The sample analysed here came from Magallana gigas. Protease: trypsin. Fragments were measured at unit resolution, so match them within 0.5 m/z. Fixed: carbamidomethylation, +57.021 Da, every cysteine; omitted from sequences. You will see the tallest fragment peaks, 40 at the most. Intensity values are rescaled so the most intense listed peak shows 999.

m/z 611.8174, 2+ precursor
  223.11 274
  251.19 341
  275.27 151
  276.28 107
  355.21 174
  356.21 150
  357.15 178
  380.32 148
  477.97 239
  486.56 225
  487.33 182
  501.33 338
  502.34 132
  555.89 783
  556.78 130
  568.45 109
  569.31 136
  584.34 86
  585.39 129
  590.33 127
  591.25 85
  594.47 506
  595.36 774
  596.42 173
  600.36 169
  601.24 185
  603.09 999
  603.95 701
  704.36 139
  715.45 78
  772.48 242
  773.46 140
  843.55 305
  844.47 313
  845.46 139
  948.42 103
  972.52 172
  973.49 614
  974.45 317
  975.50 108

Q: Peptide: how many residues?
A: 11 residues in total.

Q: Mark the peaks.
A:
* 603.09 = precursor-H2O 2+
* 251.19 = b(2)
* 501.33 = y(4)
* 843.55 = y(8)
* 223.11 = a(2)
* 772.48 = y(7)
* 477.97 = y(9)-H2O 2+
* 972.52 = y(9)
* 275.27 = y(2)
* 380.32 = b(3)
* 773.46 = y(7) iso1
* 704.36 = b(7)-H2O
* 502.34 = y(4) iso1
* 568.45 = y(10) 2+
* 948.42 = b(9)
* 715.45 = y(6)

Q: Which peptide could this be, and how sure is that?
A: SYEAGTLPEKK (confidence 0.99)

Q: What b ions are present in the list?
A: b2, b3 and b9.